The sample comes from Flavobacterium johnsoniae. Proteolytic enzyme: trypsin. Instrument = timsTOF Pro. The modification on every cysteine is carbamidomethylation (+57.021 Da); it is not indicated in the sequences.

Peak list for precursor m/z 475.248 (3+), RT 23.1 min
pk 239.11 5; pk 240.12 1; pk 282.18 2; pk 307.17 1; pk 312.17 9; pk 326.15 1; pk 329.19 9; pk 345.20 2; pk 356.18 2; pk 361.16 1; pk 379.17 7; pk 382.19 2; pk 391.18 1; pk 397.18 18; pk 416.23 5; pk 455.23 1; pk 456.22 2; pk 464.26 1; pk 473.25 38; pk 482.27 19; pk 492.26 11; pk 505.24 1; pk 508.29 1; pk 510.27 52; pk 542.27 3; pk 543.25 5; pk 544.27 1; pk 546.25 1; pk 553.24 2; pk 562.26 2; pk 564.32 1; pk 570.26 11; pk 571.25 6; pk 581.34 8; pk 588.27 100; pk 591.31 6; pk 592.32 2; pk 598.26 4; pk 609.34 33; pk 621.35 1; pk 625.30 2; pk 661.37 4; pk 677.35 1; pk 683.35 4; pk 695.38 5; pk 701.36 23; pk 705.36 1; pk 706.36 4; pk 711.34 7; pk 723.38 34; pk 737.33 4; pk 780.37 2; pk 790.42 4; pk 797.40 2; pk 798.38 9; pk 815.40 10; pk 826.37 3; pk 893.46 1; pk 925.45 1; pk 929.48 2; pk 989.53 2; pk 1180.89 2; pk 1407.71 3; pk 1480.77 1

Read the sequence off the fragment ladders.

Precursor at m/z 475.248 and 3+, hence neutral mass 1422.722 Da.

We read the y series from the C-terminus, starting from water plus a proton (19.018):
y(n) 329.19: +310.17 = residues not identified by this step
y(n) 416.23: +87.04 = S
y(n) 473.25: +57.02 = G
y(n) 588.27: +115.02 = possibly D
y(n) 701.36: +113.09 = L/I
y(n) 815.40: +114.04 = N
MH+ exceeds the last y ion by 608.33, corresponding to residues not identified by this step

From a start of one proton (1.007), the b ions read from the N-terminal end:
b2 239.11: +238.10 = a gap (could be H + T, in either order)
b3 326.15: +87.04 = S
b4 397.18: +71.03 = A
b5 510.27: +113.09 = L/I
b6 609.34: +99.07 = V
b7 723.38: +114.04 = N

These steps get as far as (238.10 Da)SALVNL(115.02 Da)GS(310.17 Da), leaving the gaps open. Leu and Ile weigh the same, so both are written L.

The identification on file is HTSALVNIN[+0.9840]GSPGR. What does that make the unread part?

238.10 = HT (calculated 238.107)
115.02 = N[+0.9840] (calculated 115.027)
310.17 = PGR (calculated 310.175)
Calculated mass 1422.722 Da; observed 1422.722 Da.

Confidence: 0.99
What each peak is: {"b2": 239.11, "y3-NH3": 312.17, "b3": 326.15, "y3": 329.19, "b4-H2O": 379.17, "b4": 397.18, "y4": 416.23, "y5-H2O": 455.23, "y5-NH3": 456.22, "y5": 473.25, "a5": 482.27, "b5-H2O": 492.26, "b5": 510.27, "y6-H2O": 570.26, "y6-NH3": 571.25, "a6": 581.34, "y6": 588.27, "b6": 609.34, "y7-H2O": 683.35, "a7": 695.38, "y7": 701.36, "b7-H2O": 705.36, "b7-NH3": 706.36, "b7": 723.38, "y8-H2O": 797.40, "y8-NH3": 798.38, "y8": 815.40}